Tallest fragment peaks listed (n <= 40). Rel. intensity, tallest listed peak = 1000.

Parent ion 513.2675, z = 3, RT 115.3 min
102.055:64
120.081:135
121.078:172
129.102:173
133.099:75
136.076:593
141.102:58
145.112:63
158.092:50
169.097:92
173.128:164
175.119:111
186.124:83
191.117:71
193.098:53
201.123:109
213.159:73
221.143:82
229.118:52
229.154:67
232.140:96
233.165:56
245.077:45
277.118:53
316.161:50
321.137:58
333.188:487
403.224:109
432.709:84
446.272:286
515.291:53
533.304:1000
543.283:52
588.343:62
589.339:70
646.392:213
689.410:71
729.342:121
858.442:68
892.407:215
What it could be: {"GKLDEEGYLSLTGR": "firm"}
PTMs: none | Elemental formula: C66H108N18O24 | Mass error: +1.5 ppm | Bond coverage: 9 of 13 | Species: Physcomitrium patens | Order not shown by the fragments: G1-K2, L3-E5, E6-G7
Explained peaks: 533.304 [y5]; 136.076 [Imm-Y]; 333.188 [y3]; 446.272 [y4]; 892.407 [b8]; 646.392 [y6]; 173.128 [internal LS-CO]; 729.342 [b7]; 175.119 [y1]; 201.123 [internal LS]; 232.140 [y2]; 169.097 [b2-NH3]; 186.124 [b2]; 102.055 [Imm-E]; 141.102 [b3-H2O^2+]; 515.291 [y5-H2O]; 229.118 [internal LD]; 543.283 [b5]; 158.092 [y1-NH3]; 316.161 [y3-NH3]; 245.077 [internal DE]

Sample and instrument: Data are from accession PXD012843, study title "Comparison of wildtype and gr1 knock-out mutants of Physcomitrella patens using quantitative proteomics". The sample originates from Physcomitrium patens. Recorded for this sample: material: protonema; treatment: high light; time: 1 h; mixed genotypes: wild type background (plastid roGFP2 sensor line) and gr1 knockout. Digestion: trypsin. The fragmentation method was HCD, and the measurements were made on Q Exactive.